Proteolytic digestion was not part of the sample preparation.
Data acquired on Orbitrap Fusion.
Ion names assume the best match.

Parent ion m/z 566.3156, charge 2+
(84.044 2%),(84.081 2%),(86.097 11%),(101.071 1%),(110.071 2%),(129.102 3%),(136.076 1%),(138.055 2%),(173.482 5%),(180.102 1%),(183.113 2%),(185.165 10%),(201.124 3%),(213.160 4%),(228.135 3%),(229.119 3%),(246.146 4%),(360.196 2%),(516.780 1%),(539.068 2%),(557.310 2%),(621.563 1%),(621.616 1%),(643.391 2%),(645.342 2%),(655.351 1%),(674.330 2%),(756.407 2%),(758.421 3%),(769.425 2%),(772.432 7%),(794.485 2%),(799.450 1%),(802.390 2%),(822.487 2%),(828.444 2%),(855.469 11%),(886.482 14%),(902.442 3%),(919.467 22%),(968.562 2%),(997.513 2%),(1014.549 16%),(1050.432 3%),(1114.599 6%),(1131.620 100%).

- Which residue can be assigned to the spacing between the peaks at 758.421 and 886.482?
  The gap equals 128.061 and corresponds to glutamine (Q), which has a residue mass of 128.059.

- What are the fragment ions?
  1131.62 is prec | 919.47 is y7 | 1014.55 is b8 | 886.48 is b7 | 855.47 is y7-CH4SO | 86.10 is imm(L/I) | 185.17 is a2 | 772.43 is y6 | 213.16 is b2 | 246.15 is y2 | 229.12 is y2-NH3 | 902.44 is y7-NH3 | 758.42 is b6 | 228.14 is y2-H2O | 968.56 is y8-CH4SO | 997.51 is b8-NH3 | 645.34 is b5 | 84.04 is imm(E-H2O) | 557.31 is prec-H2O^2 | 360.20 is b3 | 822.49 is b7-CH4SO | 643.39 is y5 | 101.07 is imm(Q) | 516.78 is y8^2

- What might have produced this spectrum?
    VIM(ox)ERLQQV - 99%

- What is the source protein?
  Importin subunit beta-1 (KPNB1, Q14974), residues 553 to 561.

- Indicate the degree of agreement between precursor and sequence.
  The theoretical value, m/z 566.3132, yields a relative error of +4.3 ppm.